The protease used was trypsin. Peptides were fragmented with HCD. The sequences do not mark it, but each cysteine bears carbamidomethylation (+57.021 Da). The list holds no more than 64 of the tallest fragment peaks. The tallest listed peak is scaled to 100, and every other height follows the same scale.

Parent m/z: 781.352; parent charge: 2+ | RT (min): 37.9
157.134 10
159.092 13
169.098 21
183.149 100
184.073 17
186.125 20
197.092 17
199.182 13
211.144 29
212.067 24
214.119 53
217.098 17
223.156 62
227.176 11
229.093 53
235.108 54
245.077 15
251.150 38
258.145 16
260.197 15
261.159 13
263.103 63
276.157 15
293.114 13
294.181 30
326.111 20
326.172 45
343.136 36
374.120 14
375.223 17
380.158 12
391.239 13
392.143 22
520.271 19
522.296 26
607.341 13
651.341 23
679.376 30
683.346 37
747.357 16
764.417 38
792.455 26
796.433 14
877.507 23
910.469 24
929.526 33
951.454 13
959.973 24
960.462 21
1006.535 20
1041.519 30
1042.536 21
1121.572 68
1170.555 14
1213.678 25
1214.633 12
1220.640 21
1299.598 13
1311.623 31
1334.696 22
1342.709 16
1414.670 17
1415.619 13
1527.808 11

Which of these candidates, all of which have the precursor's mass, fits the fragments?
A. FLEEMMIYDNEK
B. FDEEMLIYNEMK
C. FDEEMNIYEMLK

C

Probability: 0.99
Fragment ions: 263.10 = b2, 235.11 = a2, 683.35 = y5, 1041.52 = y8, 910.47 = y7, 392.14 = b3, 520.27 = y4, 260.20 = y2, 1170.56 = y9, 796.43 = y6, 391.24 = y3, 1299.60 = y10
Likely interfering peptide: NNNVDEIIEFVEK (2+), giving 229.09 = b2, 276.16 = y2, 343.14 = b3, 375.22 = y3, 522.30 = y4, 764.42 = y6, 877.51 = y7, 1121.57 = y9, 1220.64 = y10